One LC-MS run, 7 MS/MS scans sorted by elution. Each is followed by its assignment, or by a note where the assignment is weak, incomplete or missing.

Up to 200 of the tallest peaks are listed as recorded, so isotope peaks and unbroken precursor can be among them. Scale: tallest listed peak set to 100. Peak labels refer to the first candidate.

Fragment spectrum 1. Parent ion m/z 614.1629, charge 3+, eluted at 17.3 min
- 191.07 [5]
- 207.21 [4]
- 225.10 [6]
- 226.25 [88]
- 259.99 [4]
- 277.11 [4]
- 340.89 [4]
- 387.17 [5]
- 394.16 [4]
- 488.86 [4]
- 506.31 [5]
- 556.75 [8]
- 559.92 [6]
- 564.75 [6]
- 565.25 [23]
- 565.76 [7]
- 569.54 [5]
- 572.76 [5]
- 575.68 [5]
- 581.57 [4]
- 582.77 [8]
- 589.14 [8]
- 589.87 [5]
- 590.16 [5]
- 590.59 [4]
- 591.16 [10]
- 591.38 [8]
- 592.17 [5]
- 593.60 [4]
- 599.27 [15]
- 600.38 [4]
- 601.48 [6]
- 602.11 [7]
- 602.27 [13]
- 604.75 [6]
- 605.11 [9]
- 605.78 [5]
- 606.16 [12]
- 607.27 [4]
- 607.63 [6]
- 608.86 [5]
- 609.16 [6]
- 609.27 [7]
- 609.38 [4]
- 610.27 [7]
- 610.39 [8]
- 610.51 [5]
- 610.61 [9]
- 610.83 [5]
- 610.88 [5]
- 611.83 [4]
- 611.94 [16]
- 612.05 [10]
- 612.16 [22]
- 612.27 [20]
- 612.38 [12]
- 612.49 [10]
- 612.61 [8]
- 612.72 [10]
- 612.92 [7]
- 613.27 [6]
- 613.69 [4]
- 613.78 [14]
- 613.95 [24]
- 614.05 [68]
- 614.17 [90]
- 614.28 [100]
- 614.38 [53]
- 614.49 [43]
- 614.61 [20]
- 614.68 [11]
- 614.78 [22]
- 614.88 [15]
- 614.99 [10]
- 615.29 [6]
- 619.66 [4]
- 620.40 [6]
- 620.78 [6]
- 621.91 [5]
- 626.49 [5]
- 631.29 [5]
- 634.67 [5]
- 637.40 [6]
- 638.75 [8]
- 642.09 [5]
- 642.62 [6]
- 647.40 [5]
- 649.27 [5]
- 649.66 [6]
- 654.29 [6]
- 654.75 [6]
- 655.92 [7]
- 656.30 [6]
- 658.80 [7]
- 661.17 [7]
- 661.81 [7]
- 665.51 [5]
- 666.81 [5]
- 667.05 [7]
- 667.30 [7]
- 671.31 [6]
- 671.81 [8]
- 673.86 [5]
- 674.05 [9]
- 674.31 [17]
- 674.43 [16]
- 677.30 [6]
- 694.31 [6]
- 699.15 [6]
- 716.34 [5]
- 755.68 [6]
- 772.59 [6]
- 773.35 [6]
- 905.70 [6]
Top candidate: no confident match

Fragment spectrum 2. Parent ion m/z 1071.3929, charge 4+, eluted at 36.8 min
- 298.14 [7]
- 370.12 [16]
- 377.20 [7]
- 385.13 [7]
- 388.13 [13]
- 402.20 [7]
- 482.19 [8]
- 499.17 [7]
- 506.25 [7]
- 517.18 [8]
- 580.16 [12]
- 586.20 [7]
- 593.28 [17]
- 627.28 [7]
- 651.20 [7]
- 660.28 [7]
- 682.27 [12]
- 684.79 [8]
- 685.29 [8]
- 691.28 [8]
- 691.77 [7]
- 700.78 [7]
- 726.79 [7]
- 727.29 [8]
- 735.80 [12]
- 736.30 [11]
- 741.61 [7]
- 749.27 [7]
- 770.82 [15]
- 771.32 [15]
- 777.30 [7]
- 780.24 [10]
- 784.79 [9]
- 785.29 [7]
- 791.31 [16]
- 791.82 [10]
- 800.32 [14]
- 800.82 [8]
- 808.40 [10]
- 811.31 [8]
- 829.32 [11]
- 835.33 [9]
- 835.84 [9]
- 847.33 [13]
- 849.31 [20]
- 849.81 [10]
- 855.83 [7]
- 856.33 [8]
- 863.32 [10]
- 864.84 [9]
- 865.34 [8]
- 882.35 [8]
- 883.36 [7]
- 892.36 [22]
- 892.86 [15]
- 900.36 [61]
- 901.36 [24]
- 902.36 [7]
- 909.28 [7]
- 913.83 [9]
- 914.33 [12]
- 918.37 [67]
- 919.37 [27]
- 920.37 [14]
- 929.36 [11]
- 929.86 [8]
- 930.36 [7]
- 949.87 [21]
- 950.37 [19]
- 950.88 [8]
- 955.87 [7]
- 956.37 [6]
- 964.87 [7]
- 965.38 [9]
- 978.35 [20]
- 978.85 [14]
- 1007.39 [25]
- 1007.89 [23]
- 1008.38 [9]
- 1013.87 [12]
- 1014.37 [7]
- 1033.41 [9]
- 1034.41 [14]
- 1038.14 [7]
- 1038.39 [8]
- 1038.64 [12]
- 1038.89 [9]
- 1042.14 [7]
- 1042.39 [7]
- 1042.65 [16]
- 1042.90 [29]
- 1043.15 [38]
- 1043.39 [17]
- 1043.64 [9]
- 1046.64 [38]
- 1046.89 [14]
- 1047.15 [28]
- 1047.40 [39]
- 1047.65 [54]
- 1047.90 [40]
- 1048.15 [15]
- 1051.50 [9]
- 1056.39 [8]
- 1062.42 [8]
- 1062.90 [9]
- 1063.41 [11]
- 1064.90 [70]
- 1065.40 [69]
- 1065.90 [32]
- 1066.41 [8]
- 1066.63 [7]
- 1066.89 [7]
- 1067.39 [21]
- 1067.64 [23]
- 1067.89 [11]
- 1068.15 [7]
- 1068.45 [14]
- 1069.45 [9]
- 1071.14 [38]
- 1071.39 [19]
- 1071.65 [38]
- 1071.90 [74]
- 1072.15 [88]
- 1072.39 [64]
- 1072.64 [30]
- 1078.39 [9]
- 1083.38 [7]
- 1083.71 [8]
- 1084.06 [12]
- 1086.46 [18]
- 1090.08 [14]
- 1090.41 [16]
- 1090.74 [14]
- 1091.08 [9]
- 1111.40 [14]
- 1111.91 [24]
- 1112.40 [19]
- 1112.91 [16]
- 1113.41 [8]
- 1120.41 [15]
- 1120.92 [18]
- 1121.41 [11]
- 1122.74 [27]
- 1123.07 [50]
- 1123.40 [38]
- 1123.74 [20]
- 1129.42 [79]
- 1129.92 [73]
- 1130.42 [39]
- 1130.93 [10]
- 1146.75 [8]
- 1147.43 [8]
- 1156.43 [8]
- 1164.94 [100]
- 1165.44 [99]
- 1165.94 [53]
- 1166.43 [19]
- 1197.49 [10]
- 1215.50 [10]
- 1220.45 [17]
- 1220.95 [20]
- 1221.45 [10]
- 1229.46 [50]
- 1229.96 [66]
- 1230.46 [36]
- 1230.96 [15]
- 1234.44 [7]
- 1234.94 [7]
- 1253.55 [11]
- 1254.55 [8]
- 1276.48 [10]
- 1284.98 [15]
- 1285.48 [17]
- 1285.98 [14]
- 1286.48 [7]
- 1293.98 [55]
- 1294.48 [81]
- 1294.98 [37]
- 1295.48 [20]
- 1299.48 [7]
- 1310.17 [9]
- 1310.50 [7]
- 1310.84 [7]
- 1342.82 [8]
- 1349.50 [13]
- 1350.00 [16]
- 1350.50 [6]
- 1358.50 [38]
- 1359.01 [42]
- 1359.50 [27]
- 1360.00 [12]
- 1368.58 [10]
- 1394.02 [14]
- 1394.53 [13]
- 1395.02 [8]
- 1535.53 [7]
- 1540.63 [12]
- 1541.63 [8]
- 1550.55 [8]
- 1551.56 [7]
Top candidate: none found

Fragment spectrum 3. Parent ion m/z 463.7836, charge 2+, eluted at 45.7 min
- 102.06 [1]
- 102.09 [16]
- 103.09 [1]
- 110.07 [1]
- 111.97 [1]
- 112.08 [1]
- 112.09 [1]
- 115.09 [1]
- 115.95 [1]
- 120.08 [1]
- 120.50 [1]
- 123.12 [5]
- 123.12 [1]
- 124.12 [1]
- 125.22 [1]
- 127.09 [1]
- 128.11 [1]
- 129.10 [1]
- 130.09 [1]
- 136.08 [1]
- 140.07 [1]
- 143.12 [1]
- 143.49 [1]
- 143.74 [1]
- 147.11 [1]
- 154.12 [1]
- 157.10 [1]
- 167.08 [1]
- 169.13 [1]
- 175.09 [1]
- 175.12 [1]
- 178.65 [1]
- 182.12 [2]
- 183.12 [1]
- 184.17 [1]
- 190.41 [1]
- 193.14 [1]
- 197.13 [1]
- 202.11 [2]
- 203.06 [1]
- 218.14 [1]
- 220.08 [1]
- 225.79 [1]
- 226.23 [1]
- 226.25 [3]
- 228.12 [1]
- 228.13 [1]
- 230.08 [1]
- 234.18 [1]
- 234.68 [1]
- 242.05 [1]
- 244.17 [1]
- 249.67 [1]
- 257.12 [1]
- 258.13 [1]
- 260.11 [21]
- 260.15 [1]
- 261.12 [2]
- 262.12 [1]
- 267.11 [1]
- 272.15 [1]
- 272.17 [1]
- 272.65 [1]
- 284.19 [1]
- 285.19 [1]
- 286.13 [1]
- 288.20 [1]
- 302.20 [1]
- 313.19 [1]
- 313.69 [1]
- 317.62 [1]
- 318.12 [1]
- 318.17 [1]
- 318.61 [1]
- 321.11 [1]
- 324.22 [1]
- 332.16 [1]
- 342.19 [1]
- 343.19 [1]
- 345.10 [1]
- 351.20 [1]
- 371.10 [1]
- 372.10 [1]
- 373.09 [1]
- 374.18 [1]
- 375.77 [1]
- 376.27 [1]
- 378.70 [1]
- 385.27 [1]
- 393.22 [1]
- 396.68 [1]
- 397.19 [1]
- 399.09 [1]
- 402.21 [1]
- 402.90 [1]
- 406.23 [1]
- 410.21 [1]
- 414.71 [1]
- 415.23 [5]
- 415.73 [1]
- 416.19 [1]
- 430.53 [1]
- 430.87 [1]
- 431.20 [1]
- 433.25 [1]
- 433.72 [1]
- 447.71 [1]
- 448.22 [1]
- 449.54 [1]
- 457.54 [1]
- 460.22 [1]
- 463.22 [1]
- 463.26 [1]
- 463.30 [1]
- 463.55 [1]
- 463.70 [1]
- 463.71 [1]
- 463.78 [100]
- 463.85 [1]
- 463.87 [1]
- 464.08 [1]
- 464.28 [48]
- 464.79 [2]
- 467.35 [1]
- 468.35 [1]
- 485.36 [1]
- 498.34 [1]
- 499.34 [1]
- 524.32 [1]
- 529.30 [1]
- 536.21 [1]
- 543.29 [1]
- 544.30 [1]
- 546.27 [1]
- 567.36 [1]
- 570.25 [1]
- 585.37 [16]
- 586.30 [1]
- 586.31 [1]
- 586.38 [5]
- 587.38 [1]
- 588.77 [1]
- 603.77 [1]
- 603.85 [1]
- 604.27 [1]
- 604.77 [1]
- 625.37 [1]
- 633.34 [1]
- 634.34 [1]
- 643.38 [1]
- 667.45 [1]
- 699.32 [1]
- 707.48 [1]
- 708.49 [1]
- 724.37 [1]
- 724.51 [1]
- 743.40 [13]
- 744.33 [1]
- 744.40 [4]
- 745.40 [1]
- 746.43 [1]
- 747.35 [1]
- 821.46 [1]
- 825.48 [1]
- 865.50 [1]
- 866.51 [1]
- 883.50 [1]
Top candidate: no reliable match

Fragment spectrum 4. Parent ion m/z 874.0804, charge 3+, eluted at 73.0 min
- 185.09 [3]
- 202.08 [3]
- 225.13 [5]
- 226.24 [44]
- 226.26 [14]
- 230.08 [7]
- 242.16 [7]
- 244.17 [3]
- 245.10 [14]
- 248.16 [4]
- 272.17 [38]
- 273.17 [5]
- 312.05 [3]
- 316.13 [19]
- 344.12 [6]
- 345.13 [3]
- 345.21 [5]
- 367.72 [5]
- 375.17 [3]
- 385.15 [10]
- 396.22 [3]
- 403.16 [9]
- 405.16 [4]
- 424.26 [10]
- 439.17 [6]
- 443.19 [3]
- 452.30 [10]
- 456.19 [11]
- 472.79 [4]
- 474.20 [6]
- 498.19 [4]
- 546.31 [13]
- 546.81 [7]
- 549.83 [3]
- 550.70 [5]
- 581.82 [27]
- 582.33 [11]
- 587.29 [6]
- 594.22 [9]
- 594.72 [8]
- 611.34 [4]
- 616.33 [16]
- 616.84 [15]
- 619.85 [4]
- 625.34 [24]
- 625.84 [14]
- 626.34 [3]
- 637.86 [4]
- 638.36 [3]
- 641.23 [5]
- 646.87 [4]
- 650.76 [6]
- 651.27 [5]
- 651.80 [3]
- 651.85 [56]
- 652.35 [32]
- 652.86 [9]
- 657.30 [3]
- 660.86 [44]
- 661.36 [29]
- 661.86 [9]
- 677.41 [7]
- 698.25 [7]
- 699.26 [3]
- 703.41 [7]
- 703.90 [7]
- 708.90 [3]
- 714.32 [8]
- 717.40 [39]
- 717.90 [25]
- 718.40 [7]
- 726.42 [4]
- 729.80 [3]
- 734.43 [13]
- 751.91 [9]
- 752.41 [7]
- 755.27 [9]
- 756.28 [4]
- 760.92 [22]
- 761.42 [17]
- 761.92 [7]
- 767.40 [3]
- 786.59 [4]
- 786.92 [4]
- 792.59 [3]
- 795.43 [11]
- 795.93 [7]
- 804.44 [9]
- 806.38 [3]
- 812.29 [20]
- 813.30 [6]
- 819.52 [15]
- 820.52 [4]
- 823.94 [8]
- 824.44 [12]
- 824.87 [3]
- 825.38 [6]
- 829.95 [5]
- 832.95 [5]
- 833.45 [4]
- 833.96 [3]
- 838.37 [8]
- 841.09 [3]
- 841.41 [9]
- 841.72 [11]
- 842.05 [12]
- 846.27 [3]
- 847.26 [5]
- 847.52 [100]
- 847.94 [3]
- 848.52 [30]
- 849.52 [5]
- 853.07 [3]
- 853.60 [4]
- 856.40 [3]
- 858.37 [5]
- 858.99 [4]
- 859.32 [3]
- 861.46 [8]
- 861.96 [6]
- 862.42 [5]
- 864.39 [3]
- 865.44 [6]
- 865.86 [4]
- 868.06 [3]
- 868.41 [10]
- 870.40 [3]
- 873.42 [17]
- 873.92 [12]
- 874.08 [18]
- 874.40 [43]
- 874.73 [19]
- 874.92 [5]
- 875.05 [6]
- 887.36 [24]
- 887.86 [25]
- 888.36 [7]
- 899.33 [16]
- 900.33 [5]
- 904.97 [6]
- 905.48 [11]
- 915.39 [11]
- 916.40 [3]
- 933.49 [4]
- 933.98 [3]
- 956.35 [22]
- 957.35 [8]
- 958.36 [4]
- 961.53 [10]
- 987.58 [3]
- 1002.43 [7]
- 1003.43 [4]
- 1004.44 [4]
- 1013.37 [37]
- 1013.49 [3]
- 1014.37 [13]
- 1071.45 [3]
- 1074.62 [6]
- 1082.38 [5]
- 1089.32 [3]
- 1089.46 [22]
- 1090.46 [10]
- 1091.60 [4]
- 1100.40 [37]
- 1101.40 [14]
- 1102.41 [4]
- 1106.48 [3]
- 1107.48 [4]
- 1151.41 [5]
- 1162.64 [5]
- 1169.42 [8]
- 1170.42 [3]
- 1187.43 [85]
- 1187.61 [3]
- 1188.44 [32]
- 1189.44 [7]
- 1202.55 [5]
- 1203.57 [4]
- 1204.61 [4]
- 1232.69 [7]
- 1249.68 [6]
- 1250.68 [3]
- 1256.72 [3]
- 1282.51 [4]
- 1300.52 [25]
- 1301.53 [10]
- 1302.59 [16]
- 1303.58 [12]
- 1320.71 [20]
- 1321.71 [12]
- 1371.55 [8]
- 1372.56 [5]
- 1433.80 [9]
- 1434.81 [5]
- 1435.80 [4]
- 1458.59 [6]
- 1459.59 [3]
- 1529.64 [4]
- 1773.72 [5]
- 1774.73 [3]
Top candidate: no reliable match

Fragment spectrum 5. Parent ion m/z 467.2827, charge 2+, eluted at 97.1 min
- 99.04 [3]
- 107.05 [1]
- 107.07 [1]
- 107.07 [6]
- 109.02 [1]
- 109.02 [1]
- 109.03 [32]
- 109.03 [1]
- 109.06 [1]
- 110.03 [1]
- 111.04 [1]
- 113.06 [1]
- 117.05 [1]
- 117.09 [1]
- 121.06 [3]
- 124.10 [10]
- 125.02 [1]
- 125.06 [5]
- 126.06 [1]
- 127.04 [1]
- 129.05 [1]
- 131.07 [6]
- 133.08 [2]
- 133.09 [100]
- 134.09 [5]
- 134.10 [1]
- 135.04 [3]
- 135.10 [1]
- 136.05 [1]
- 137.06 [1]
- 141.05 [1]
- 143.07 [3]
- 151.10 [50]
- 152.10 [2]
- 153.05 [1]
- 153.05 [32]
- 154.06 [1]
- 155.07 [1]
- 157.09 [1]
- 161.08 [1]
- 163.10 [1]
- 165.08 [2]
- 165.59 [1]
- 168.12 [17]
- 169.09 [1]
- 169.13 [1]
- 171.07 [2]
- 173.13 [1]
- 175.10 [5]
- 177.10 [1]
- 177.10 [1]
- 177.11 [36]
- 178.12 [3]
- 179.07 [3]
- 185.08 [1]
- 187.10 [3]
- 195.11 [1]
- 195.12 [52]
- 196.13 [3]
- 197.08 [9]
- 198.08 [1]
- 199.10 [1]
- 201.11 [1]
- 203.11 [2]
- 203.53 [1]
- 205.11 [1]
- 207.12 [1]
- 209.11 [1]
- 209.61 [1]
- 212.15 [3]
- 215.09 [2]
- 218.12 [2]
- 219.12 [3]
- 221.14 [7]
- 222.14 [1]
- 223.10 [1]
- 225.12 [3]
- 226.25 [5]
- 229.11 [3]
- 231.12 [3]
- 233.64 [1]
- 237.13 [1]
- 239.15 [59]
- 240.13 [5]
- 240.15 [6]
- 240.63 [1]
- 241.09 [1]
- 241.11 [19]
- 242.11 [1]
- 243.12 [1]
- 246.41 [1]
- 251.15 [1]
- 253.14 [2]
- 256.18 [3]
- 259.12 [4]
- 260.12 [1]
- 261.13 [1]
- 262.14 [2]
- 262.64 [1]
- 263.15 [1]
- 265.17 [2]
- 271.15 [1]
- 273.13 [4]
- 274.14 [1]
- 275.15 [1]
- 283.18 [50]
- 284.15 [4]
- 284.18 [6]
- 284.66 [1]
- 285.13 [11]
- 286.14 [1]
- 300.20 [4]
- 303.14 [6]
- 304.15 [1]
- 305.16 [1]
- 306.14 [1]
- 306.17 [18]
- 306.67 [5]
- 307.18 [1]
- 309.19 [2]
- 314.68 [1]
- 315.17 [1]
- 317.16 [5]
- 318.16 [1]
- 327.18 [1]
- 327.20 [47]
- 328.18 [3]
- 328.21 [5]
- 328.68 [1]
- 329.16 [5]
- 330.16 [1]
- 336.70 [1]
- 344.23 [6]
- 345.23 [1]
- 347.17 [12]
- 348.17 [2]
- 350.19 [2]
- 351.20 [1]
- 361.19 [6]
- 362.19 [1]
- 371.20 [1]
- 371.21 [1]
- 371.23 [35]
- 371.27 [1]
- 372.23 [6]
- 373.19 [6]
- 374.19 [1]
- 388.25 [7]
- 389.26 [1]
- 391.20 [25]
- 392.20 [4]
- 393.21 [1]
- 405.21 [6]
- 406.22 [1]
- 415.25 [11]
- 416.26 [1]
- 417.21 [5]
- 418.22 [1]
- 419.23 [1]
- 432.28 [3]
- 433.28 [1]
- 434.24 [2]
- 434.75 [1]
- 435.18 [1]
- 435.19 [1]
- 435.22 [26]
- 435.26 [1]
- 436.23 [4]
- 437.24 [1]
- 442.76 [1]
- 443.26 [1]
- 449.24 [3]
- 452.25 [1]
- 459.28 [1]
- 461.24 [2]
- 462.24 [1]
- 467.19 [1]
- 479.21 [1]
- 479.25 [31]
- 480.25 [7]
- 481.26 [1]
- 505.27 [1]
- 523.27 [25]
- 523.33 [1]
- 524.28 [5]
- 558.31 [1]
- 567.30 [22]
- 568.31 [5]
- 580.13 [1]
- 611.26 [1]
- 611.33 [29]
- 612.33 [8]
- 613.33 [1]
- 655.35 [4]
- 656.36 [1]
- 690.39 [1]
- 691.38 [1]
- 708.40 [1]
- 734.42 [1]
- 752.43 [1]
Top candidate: no reliable match

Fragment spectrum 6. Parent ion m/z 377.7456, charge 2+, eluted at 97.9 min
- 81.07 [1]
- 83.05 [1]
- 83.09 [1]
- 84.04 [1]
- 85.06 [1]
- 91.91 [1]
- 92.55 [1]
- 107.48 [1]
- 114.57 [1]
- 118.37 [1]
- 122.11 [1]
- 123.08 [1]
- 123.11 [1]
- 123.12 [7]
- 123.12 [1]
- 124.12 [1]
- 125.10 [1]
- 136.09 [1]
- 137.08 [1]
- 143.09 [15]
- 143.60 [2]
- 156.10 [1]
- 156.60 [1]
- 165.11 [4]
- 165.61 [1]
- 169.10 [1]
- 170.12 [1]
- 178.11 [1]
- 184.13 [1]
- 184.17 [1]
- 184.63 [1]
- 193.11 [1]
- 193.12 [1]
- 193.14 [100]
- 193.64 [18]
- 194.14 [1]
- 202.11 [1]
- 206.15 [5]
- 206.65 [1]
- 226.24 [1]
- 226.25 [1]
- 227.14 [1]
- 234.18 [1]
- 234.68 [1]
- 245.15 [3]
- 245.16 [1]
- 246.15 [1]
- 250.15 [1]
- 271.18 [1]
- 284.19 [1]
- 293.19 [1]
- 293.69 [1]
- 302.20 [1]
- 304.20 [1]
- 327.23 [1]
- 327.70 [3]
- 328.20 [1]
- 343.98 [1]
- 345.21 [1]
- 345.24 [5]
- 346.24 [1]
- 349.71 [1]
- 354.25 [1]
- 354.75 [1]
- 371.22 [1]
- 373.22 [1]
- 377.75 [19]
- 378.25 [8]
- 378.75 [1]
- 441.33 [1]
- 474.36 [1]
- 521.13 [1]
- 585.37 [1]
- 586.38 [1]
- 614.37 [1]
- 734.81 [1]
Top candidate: no peptide assigned

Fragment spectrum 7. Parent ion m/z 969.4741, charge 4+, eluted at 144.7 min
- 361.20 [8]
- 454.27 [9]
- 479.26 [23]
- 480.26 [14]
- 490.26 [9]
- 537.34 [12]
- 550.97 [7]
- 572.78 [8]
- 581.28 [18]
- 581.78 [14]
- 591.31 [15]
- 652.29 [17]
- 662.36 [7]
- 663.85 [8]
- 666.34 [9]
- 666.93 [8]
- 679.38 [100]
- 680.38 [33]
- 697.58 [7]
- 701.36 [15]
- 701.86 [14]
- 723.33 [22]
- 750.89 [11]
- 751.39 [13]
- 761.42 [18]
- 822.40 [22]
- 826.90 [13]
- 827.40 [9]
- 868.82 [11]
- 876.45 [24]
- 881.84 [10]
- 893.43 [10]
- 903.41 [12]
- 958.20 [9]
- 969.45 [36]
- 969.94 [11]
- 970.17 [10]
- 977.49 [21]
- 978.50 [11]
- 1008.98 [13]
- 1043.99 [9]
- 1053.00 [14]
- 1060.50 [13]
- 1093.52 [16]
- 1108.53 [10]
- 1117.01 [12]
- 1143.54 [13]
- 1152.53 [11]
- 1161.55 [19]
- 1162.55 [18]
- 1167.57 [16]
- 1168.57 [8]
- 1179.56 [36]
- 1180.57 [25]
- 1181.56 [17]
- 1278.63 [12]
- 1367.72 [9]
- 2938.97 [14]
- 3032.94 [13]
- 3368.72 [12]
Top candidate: not identified

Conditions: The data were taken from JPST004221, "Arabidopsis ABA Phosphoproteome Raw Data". The sample originates from Arabidopsis thaliana. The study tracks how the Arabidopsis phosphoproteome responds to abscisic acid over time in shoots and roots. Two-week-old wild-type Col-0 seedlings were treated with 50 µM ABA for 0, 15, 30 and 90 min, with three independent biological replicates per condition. Recorded for this sample: strain: Col-0; genotype: wild type; material: shoot; treatment: abscisic acid (ABA); dose: 50 µM; time: 90 min; extract: phosphopeptide enrichment (HAMMOC). Digestion enzyme: trypsin. Data were collected with HCD fragmentation on Q Exactive.